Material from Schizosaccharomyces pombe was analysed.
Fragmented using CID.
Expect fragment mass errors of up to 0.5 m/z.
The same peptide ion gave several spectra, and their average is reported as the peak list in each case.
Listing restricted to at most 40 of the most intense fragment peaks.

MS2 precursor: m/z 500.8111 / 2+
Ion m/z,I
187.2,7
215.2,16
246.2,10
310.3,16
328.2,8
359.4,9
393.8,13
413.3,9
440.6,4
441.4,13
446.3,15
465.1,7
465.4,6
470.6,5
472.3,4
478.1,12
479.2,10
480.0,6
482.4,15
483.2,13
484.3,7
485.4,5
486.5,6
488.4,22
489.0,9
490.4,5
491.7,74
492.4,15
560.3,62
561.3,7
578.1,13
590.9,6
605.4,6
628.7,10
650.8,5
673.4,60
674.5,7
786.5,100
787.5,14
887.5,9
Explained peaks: 187.2 [a2+]; 215.2 [b2+]; 246.2 [y2+]; 310.3 [b3-H2O+]; 328.2 [b3+]; 359.4 [y3+]; 393.8 [y7++]; 413.3 [a4+]; 441.4 [b4+]; 446.3 [y4+]; 491.7 [p-H2O++]; 560.3 [y5+]; 561.3 [y5+ isotope]; 673.4 [y6+]; 674.5 [y6+ isotope]; 786.5 [y7+]; 787.5 [y7+ isotope]; 887.5 [y8+]
Candidates, best first: {"ITILNSLAR": "99%"}
Elemental formula: C44H81N13O13
Bond coverage: 7 of 8
Taxon: Schizosaccharomyces pombe
Residues the ladder does not order: A8-R9